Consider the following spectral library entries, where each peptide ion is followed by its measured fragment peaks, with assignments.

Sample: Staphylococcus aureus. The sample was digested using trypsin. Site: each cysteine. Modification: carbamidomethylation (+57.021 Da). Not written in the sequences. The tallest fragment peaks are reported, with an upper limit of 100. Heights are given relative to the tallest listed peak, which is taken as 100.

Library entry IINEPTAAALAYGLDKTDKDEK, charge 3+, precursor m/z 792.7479
171.150   19; 178.055   5; 184.129   4; 194.628   4; 199.144   34; 199.181   91 = a2; 199.198   7; 203.122   10
216.098   13 = internal-NE-CO; 216.841   4; 218.151   12; 226.083   15 = internal-NE-H2O; 227.066   5; 227.175   34 = b2; 228.135   10 = internal-IN; 244.093   18 = internal-NE
252.135   7 = internal-PTA-H2O; 258.144   7 = y2-H2O; 260.199   5; 270.145   6 = internal-PTA; 276.156   15 = y2; 284.087   8; 285.164   5; 288.283   4
302.111   5; 313.153   8; 319.176   5; 327.205   4 = internal-AAAL; 330.185   25; 341.181   11 = internal-PTAA; 341.219   26 = b3; 349.190   9
357.176   9 = internal-INE; 359.183   5; 391.168   5; 392.169   5; 412.221   9 = internal-PTAAA; 424.164   13; 442.172   21; 442.267   6 = a4
452.156   10; 470.169   21; 470.268   4 = b4; 489.202   4; 509.221   19; 519.278   9 = y4; 525.304   10 = internal-PTAAAL; 559.235   6
567.186   6; 585.196   10; 595.876   4; 596.340   6; 608.290   8; 613.641   5; 636.334   9; 655.300   7
674.371   4; 699.236   10; 705.343   88; 706.018   6; 735.353   7 = y6; 748.390   5 = y13(2+); 768.392   5; 817.917   9
819.422   10 = y15(2+); 845.307   6; 854.943   13 = y16(2+); 862.293   24; 863.450   9 = y7; 868.413   29; 880.938   11; 905.463   8 = y17(2+)
908.453   8; 909.470   10; 929.912   5; 944.996   10 = y18-H2O(2+); 953.992   100 = y18(2+); 961.532   15; 973.988   36; 978.477   8 = y8
982.451   16; 1018.519   10 = y19(2+); 1067.037   19; 1075.537   54 = y20(2+); 1080.445   5; 1080.577   5; 1081.457   6; 1097.475   29
1131.616   5; 1132.575   7; 1148.582   25 = y10; 1293.620   5 = y11-H2O; 1311.646   24 = y11; 1382.691   22 = y12; 1495.775   12 = y13; 1496.755   6 = b15-NH3
1566.806   16 = y14; 1631.826   7; 1635.855   6; 1637.838   8 = y15
Est. probability: 0.99

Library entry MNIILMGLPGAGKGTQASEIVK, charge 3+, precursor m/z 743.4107
155.082   3 = internal-PG; 157.134   4; 169.134   4; 173.093   4; 175.119   3; 199.108   4; 199.181   9 = internal-II-CO; 200.140   6 = internal-NI-CO
201.069   8; 201.087   14; 217.137   5 = internal-LM-CO; 218.097   3 = a2; 226.119   4 = internal-PGA; 227.103   10; 227.176   10 = internal-II; 228.135   7 = internal-NI
229.064   8 = b2-NH3; 242.150   3; 245.132   7 = internal-LM; 246.091   100 = b2; 246.181   11 = y2; 248.089   3; 284.197   4; 302.154   23 = internal-LMG
308.125   6; 314.154   6; 326.172   6; 331.181   5 = a3; 340.259   3 = internal-IIL; 341.219   8 = internal-NII; 348.156   3; 355.234   2
359.175   64 = b3; 359.265   5 = y3; 387.239   10; 397.208   3; 397.281   3; 411.236   10 = internal-PGAGK; 415.238   11 = internal-ILMG; 421.209   3
427.238   11; 444.266   7 = a4; 446.262   3; 454.303   4 = internal-NIIL; 455.232   4 = b4-NH3; 457.274   6; 472.260   18 = b4; 473.255   4
492.743   4; 500.331   4; 502.301   3; 528.323   5; 545.333   3; 561.815   3; 568.316   4 = b5-NH3; 570.818   38
585.345   5 = b5; 603.304   3; 615.388   5; 623.346   3 = y13(2+); 644.356   18; 646.378   3 = y6; 662.867   4 = y14-H2O(2+); 663.359   3 = y14-NH3(2+)
671.872   99 = y14(2+); 728.416   9 = y15(2+); 756.925   24 = y16(2+); 768.398   3; 774.433   2 = y7; 798.437   3; 813.439   2 = y17-H2O(2+); 815.464   25
822.445   29 = y17(2+); 854.967   4; 855.453   3; 875.482   2 = y8; 878.988   31 = y18(2+); 904.502   3; 913.535   7; 914.535   21
932.509   15 = y9; 935.529   20 = y19(2+); 984.476   7; 992.070   5 = y20(2+); 998.527   5; 1000.564   4; 1025.529   3; 1043.577   10 = y10-NH3
1069.552   3; 1097.560   9; 1101.619   5; 1117.626   13 = y11; 1140.629   38; 1188.645   3; 1196.623   8; 1245.690   8 = y13
1287.702   5; 1342.737   52 = y14; 1512.847   5 = y16; 1513.823   3
Est. probability: 0.99